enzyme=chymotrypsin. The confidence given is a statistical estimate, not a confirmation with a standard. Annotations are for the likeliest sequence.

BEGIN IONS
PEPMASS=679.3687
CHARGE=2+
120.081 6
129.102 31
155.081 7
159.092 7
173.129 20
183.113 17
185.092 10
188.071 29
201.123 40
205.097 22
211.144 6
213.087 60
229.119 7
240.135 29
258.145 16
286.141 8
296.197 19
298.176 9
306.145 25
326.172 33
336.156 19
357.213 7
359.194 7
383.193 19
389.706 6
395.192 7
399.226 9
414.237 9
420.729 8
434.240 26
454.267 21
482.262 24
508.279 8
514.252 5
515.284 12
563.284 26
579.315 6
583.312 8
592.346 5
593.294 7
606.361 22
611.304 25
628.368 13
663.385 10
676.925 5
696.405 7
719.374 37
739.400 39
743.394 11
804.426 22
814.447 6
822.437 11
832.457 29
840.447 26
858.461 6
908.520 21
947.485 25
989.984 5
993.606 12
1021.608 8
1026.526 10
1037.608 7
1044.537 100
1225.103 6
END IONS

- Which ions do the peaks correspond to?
  - y1, 205.097
- y2, 306.145
- y3, 434.240
- y4, 563.284
- y6, 719.374
- y7, 832.457
- y8, 947.485
- y9, 1044.537
- y10 2+, 579.315
- b2, 201.123
- y7-H2O, 814.447
- y9-H2O, 1026.526
- b2-H2O, 183.113
- b3-H2O, 296.197
- b5-H2O, 508.279
- a2, 173.129
- int. DLG, 286.141
- int. SLP, 298.176
- int. LPD, 326.172
- int. VEK, 357.213
- int. EKT, 359.194
- int. PDLG, 383.193
- int. LGVE, 399.226
- int. GVEK, 414.237
- int. PDLGV, 482.262
- int. PDLGVE, 611.304
- immonium W, 159.092

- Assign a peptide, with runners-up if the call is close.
  LSLPDLGVEKTW
Match confidence: 99%

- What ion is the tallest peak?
  Ion y9 is the peak at m/z 1044.537: the last 9 residues (PDLGVEKTW), charge 1+.

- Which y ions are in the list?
  y1, y2, y3, y4, y6, y7, y8, y9 and y10.

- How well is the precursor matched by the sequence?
  The m/z calculates to 679.3717, so the error is -4.5 ppm.

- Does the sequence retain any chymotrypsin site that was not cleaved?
  Cleavage was missed after L1 and L6, for a total of 2.